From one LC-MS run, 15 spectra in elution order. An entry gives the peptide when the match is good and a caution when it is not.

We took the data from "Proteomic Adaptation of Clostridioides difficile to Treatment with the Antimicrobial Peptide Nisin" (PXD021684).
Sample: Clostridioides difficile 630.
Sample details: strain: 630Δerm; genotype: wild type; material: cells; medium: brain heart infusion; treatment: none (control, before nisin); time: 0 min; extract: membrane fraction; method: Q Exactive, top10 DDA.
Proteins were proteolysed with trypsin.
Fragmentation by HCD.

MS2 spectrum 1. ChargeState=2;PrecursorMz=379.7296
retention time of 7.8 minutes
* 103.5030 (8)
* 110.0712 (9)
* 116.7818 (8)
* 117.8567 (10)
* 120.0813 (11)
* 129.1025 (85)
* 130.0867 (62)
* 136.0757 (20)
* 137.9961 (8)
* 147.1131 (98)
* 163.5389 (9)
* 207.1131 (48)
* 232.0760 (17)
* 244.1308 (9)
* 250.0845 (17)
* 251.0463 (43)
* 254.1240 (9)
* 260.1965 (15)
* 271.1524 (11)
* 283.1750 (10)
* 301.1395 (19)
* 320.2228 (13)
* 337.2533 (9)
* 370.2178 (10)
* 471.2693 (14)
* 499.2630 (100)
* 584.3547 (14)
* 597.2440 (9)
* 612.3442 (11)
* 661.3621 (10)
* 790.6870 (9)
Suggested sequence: no peptide assigned
Measured neutral mass: 757.445 Da

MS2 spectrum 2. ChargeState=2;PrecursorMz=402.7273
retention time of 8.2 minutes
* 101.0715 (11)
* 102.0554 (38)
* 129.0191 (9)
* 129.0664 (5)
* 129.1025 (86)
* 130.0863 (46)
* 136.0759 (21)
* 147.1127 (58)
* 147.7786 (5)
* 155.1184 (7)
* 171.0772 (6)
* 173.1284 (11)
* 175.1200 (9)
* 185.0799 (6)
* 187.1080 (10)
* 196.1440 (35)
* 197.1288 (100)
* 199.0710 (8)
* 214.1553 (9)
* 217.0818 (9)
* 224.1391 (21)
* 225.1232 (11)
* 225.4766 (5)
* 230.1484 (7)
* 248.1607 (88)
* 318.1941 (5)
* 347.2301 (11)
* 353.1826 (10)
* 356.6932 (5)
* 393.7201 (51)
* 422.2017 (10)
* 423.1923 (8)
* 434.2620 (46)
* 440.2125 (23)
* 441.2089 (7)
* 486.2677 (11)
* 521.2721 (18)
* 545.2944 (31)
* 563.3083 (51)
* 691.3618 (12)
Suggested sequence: QLESVTK
Estimated confidence: probable
Formula: C34H61N9O13; Calculated monoisotopic mass: 803.4389 Da; Intensity explained: 68%; Cleavages seen: 5 of 6; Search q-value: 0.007; Measured neutral mass: 803.440 Da; Order not fixed by the main ion series: Q1-L2
Labelled peaks: 147.1127 (y1), 248.1607 (y2), 347.2301 (y3), 434.2620 (y4), 563.3083 (y5), 129.1025 (y1-18), 130.0863 (y1-17), 230.1484 (y2-18), 545.2944 (y5-18), 224.1391 (b2-18), 225.1232 (b2-17), 353.1826 (b3-18), 440.2125 (b4-18), 101.0715 (a1), 214.1553 (a2), 393.7201 (precursor-18^2), 187.1080 (internal SV), 199.0710 (internal ES-18), 217.0818 (internal ES), 102.0554 (Imm-E)

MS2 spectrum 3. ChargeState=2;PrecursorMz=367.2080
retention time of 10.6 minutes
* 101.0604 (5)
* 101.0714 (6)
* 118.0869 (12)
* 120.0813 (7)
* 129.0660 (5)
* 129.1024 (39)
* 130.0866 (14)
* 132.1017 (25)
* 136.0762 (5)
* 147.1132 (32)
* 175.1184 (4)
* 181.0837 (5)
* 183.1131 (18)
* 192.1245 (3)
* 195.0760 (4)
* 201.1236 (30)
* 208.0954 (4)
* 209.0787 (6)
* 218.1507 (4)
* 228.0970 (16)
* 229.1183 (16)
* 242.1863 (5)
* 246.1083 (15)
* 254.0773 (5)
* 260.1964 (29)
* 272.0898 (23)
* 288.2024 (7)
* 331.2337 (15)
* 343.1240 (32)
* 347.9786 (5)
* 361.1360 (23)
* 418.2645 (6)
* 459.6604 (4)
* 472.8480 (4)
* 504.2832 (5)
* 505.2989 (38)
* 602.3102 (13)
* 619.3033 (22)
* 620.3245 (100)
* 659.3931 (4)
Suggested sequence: IDSSALK
Estimated confidence: confident
Formula: C31H56N8O12; Calculated monoisotopic mass: 732.4018 Da; Intensity explained: 64%; Cleavages seen: 6 of 6; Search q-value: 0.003; Measured neutral mass: 732.401 Da; Order not fixed by the main ion series: none
Labelled peaks: 147.1132 (y1), 260.1964 (y2), 331.2337 (y3), 418.2645 (y4), 505.2989 (y5), 620.3245 (y6), 229.1183 (b2), 129.1024 (y1-18), 130.0866 (y1-17), 242.1863 (y2-18), 602.3102 (y6-18), 201.1236 (a2), 228.0970 (internal SSA-18), 246.1083 (internal SSA), 361.1360 (internal DSSA)

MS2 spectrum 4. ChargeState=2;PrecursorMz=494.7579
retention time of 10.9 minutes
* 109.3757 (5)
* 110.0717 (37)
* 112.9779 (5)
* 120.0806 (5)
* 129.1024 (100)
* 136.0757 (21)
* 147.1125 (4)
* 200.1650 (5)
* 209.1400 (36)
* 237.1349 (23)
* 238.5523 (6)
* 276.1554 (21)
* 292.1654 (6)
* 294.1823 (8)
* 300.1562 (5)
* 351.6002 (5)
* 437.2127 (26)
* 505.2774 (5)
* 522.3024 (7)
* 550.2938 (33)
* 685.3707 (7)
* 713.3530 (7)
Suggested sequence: HVEALYKE
Estimated confidence: likely
Measured neutral mass: 987.501 Da
Labelled peaks: 276.1554 (y2), 237.1349 (b2), 437.2127 (b4), 550.2938 (b5), 713.3530 (b6), 209.1400 (a2), 522.3024 (a5), 292.1654 (internal YK), 300.1562 (internal VEA), 110.0717 (Imm-H), 136.0757 (Imm-Y)

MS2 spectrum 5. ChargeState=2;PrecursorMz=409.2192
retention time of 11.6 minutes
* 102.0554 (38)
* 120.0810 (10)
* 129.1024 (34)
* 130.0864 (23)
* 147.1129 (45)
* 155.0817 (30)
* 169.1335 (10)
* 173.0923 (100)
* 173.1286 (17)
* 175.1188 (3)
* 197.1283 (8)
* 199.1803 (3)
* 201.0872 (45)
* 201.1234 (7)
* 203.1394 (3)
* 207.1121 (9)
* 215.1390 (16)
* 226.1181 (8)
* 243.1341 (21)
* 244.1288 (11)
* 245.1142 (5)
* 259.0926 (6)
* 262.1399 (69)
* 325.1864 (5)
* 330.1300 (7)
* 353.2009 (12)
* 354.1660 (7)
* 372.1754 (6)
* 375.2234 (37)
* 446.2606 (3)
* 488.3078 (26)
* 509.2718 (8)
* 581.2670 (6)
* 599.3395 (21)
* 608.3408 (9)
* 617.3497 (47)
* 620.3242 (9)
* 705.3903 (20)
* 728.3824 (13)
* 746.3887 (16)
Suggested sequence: AEELIDK
Estimated confidence: probable
Formula: C35H60N8O14; Calculated monoisotopic mass: 816.4229 Da; Intensity explained: 77%; Cleavages seen: 6 of 6; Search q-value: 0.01; Measured neutral mass: 816.424 Da; Order not fixed by the main ion series: none
Labelled peaks: 147.1129 (y1), 262.1399 (y2), 375.2234 (y3), 488.3078 (y4), 617.3497 (y5), 746.3887 (y6), 201.0872 (b2), 330.1300 (b3), 129.1024 (y1-18), 130.0864 (y1-17), 244.1288 (y2-18), 245.1142 (y2-17), 599.3395 (y5-18), 728.3824 (y6-18), 173.0923 (a2), 215.1390 (internal EL-28), 243.1341 (internal EL), 259.0926 (internal EE), 354.1660 (internal EEL-18), 372.1754 (internal EEL), 102.0554 (Imm-E)

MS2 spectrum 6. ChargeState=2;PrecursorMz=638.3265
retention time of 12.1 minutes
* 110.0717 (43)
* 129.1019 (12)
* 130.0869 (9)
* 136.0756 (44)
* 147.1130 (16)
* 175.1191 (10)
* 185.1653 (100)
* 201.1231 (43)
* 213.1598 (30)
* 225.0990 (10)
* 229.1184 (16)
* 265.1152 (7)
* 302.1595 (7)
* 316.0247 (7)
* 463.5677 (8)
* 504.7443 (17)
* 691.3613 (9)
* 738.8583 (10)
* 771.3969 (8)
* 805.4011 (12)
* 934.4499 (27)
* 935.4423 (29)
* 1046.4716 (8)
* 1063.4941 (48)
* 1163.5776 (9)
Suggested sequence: IVEENSTNELK
Estimated confidence: probable
Formula: C53H90N14O22; Calculated monoisotopic mass: 1274.6354 Da; Intensity explained: 61%; Cleavages seen: 5 of 10; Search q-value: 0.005; Measured neutral mass: 1274.638 Da; Order not fixed by the main ion series: I1-V2, S6-L10
Labelled peaks: 147.1130 (y1), 691.3613 (y6), 805.4011 (y7), 934.4499 (y8), 1063.4941 (y9), 213.1598 (b2), 129.1019 (y1-18), 130.0869 (y1-17), 1046.4716 (y9-17), 185.1653 (a2), 201.1231 (internal VE-28), 229.1184 (internal VE)

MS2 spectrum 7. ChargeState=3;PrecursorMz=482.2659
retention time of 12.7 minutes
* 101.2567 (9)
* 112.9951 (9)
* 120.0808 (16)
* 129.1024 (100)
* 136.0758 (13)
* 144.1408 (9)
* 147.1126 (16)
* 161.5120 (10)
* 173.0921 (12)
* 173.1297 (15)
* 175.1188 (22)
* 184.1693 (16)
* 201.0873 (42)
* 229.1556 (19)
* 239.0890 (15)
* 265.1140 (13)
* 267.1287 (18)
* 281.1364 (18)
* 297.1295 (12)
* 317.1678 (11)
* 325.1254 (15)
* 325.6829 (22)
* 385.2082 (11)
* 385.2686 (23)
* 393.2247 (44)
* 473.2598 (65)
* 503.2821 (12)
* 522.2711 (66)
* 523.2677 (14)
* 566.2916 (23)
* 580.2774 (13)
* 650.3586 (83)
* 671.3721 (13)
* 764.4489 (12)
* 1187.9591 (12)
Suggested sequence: no peptide assigned
Measured neutral mass: 1443.776 Da

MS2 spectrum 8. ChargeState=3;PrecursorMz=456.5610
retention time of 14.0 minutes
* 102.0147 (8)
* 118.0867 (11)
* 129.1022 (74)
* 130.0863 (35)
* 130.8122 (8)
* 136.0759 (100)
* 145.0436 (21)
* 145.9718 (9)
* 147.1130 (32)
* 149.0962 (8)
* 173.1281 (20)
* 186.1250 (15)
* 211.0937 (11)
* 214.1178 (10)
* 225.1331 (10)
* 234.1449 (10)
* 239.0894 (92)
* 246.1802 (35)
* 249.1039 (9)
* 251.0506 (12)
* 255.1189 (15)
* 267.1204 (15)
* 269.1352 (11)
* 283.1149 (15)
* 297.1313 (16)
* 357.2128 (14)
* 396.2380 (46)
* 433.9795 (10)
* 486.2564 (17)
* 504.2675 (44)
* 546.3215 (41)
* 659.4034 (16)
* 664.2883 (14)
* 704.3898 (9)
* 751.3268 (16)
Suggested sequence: YGKEDASIEEVK
Estimated confidence: confident
Formula: C59H94N14O23; Calculated monoisotopic mass: 1366.6616 Da; Intensity explained: 51%; Cleavages seen: 6 of 11; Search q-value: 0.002; Measured neutral mass: 1366.661 Da; Order not fixed by the main ion series: Y1-D5
Labelled peaks: 147.1130 (y1), 246.1802 (y2), 504.2675 (y4), 704.3898 (y6), 297.1313 (b5^2), 664.2883 (b6), 751.3268 (b7), 129.1022 (y1-18), 130.0863 (y1-17), 357.2128 (y3-18), 486.2564 (y4-18), 186.1250 (internal GK), 136.0759 (Imm-Y)

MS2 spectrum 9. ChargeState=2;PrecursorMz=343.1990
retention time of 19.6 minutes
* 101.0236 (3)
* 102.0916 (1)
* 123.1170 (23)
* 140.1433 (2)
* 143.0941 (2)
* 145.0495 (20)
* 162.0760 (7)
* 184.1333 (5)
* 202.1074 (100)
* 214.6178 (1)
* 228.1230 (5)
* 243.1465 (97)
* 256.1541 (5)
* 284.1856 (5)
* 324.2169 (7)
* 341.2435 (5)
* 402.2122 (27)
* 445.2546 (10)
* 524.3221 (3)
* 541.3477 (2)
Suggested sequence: not identified
Measured neutral mass: 684.383 Da

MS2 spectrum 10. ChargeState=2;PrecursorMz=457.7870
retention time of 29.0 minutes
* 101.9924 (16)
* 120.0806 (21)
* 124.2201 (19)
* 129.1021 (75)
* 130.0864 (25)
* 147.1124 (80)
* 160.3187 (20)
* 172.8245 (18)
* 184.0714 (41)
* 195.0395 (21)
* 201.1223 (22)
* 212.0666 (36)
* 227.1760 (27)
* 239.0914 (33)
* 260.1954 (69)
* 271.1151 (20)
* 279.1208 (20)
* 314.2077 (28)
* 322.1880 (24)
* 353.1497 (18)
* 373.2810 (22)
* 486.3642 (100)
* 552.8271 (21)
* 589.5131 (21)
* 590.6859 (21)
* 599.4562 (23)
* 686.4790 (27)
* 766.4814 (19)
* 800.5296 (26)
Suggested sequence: NNSIIILK
Estimated confidence: confident
Formula: C41H75N11O12; Calculated monoisotopic mass: 913.5597 Da; Intensity explained: 59%; Cleavages seen: 6 of 7; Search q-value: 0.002; Measured neutral mass: 913.559 Da; Order not fixed by the main ion series: S3-I4
Labelled peaks: 147.1124 (y1), 260.1954 (y2), 373.2810 (y3), 486.3642 (y4), 686.4790 (y6), 800.5296 (y7), 129.1021 (y1-18), 130.0864 (y1-17), 212.0666 (b2-17), 201.1223 (internal SI), 227.1760 (internal II), 314.2077 (internal SII)

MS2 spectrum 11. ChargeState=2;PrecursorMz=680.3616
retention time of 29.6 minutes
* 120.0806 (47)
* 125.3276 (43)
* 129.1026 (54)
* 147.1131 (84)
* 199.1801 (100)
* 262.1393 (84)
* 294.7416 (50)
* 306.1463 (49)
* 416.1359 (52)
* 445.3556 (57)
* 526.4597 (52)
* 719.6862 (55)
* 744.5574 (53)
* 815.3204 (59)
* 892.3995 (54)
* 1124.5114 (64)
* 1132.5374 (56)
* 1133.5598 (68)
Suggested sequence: unidentified
Measured neutral mass: 1358.709 Da

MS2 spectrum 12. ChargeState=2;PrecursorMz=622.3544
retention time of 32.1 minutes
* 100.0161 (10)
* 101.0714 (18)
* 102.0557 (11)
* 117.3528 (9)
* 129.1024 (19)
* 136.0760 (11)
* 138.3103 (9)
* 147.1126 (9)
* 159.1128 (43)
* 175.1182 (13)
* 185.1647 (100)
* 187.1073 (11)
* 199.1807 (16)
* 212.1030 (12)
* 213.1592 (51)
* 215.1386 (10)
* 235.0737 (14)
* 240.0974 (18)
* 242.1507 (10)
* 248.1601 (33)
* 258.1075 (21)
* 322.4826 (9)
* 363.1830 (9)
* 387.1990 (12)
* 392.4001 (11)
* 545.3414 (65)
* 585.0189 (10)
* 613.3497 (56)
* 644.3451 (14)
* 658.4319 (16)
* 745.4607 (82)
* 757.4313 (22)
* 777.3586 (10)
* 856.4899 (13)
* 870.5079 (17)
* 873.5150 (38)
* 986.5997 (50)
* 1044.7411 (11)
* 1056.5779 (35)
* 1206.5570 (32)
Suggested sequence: QEIQSISIVAR
Estimated confidence: confident
Formula: C53H94N16O18; Calculated monoisotopic mass: 1242.6932 Da; Intensity explained: 59%; Cleavages seen: 6 of 10; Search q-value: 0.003; Measured neutral mass: 1242.694 Da; Order not fixed by the main ion series: Q1-E2, S7-A10
Labelled peaks: 175.1182 (y1), 545.3414 (y5), 658.4319 (y6), 745.4607 (y7), 873.5150 (y8), 986.5997 (y9), 258.1075 (b2), 856.4899 (y8-17), 240.0974 (b2-18), 101.0714 (a1), 613.3497 (precursor-18^2), 185.1647 (internal IV-28), 213.1592 (internal IV), 242.1507 (internal IQ), 102.0557 (Imm-E)

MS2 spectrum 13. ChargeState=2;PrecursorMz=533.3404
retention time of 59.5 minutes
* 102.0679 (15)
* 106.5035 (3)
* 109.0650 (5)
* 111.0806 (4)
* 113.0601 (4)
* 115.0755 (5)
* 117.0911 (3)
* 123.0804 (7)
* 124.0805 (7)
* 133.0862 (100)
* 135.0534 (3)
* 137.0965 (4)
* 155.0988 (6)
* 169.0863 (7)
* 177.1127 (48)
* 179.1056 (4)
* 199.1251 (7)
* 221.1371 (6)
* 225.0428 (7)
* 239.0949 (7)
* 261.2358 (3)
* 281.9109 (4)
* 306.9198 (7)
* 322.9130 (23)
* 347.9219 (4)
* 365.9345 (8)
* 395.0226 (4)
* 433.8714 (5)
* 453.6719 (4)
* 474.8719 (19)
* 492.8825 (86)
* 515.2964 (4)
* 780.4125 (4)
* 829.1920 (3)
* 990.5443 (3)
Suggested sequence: unassigned
Measured neutral mass: 1064.666 Da

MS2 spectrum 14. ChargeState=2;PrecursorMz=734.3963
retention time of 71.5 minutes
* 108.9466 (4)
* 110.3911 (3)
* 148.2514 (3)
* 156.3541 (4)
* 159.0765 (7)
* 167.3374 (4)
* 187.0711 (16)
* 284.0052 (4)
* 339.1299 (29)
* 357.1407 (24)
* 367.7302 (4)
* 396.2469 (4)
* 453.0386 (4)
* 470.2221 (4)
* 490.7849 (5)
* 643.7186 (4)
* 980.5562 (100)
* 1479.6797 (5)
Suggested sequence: DATSIPTIFALYR
Estimated confidence: possible
Measured neutral mass: 1466.778 Da
Labelled peaks: 980.5562 (y8), 490.7849 (y8^2), 187.0711 (b2), 357.1407 (b4-18), 470.2221 (b5-18), 159.0765 (a2)

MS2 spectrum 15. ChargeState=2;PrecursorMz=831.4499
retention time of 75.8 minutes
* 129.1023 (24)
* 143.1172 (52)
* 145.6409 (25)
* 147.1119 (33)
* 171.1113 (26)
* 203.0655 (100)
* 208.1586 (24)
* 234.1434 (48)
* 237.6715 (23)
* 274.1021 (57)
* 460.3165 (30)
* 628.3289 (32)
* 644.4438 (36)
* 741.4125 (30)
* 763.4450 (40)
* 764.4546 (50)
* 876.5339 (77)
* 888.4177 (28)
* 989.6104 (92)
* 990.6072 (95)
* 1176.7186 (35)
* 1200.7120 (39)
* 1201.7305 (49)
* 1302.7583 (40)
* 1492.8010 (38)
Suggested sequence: SDASTGGTDLIALILSK
Estimated confidence: probable
Formula: C71H124N18O27; Calculated monoisotopic mass: 1660.8883 Da; Intensity explained: 29%; Cleavages seen: 6 of 16; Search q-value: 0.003; Measured neutral mass: 1660.885 Da; Order not fixed by the main ion series: S1-D2, S4-T5, G6-L13
Labelled peaks: 147.1119 (y1), 234.1434 (y2), 460.3165 (y4), 1200.7120 (y12), 203.0655 (b2), 274.1021 (b3), 129.1023 (y1-18)